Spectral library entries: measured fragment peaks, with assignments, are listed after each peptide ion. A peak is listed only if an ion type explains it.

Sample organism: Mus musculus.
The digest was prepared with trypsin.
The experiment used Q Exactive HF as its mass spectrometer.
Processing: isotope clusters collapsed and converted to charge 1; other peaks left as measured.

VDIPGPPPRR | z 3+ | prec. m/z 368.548
158.093   17 = y1-NH3+
175.119   203 = y1+
187.108   27 = a2+
215.103   42 = b2+
310.177   21 = b3-H2O+
311.693   127 = y5++
445.272   47 = y8++
605.352   50 = y5-NH3+
662.372   28 = y6-NH3+
679.400   125 = y6+
776.453   999 = y7+
1004.565   56 = y9+
Confidence in the match: almost certain

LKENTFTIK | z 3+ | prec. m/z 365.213
147.113   999 = y1+
242.186   113 = b2+
260.197   348 = y2+
361.245   758 = y3+
371.229   284 = b3+
481.770   56 = y8-H2O++
485.270   46 = b4+
490.302   55 = y4-H2O+
508.316   124 = y4+
586.320   72 = b5+
816.423   30 = b7-H2O+
852.446   66 = y7+
980.544   257 = y8+
Confidence in the match: almost certain

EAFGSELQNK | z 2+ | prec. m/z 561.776
147.113   58 = y1+
173.092   249 = a2+
183.077   204 = b2-H2O+
201.087   298 = b2+
261.156   272 = y2+
274.119   53 = FGS-H2O internal
292.129   53 = FGS internal
330.146   87 = b3-H2O+
330.165   33 = SEL internal
348.155   75 = b3+
371.206   36 = y3-H2O+
372.188   71 = y3-NH3+
379.194   51 = y7-H2O++
389.214   45 = y3+
502.299   308 = y4+
552.775   42 = prec-H2O++
718.373   282 = y6+
775.399   999 = y7+
922.463   70 = y8+
Confidence in the match: almost certain

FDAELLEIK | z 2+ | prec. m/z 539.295
147.113   189 = y1+
159.076   71 = DA-CO internal
173.092   28 = AE-CO internal
187.071   32 = DA internal
199.180   50 = LL-CO internal
201.087   123 = AE internal
215.139   54 = EL-CO internal
225.123   64 = EL-H2O internal
227.175   75 = LL internal
235.107   673 = a2+
242.185   27 = y2-H2O+
243.134   145 = EL internal
245.092   32 = b2-H2O+
260.196   346 = y2+
263.102   863 = b2+
314.171   216 = AEL internal
316.113   127 = DAE internal
334.139   120 = b3+
338.206   28 = ELL-H2O internal
356.217   143 = ELL internal
371.228   185 = y3-H2O+
389.238   203 = y3+
427.253   51 = AELL internal
429.197   123 = DAEL internal
445.171   23 = b4-H2O+
463.181   27 = b4+
485.261   58 = ELLE internal
502.322   222 = y4+
615.406   504 = y5+
726.437   59 = y6-H2O+
744.449   266 = y6+
815.486   999 = y7+
930.513   702 = y8+
Confidence in the match: almost certain